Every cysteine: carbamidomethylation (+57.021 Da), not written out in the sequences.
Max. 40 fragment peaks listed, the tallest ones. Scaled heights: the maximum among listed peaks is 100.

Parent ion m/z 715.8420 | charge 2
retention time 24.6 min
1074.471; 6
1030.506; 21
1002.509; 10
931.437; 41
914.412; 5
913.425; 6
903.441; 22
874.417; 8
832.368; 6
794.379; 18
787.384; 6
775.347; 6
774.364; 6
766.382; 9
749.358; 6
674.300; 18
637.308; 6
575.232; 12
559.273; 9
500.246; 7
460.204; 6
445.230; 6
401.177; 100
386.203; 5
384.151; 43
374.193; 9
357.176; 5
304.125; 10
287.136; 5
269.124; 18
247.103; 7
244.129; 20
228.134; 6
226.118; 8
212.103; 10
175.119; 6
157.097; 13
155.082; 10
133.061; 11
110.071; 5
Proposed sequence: VGSLDNAHHVPGGGN
Probability: 0.99
Mods: none; Elemental formula: C59H91N21O21; Error: -0.3 ppm; Share of listed intensity explained: 81%; Backbone bonds with an ion: 10 of 14; Source protein: Microtubule-associated protein 2 (MAP2, P11137); Position in protein: 1740-1754; Taxon: Homo sapiens; Observed mass: 1429.669 Da
Marked peaks:
m/z 110.07: H immonium
m/z 133.06: y1
m/z 155.08: internal PG
m/z 157.10: b2
m/z 212.10: internal PGG
m/z 226.12: b3-H2O
m/z 244.13: b3
m/z 247.10: y3
m/z 269.12: internal PGGG
m/z 304.13: y4
m/z 374.19: internal HHV
m/z 384.15: y5-NH3
m/z 401.18: y5
m/z 445.23: internal AHHV
m/z 460.20: internal NAHH
m/z 500.25: y6
m/z 637.31: y7
m/z 766.38: a8
m/z 774.36: y8
m/z 794.38: b8
m/z 903.44: a9
m/z 913.43: b9-H2O
m/z 914.41: b9-NH3
m/z 931.44: b9
m/z 1002.51: a10
m/z 1030.51: b10
m/z 1074.47: y11

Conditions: organism=Homo sapiens. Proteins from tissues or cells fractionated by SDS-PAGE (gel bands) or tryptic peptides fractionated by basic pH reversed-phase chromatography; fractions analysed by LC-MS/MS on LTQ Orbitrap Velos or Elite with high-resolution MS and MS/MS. Sample conditions: clinical group: histologically normal; time: adult; material: retina; extract: basic reversed-phase peptide fractionation; method: basic reversed-phase fractionation, LTQ Orbitrap Elite; fraction: 23. The peptide ions were fragmented by HCD.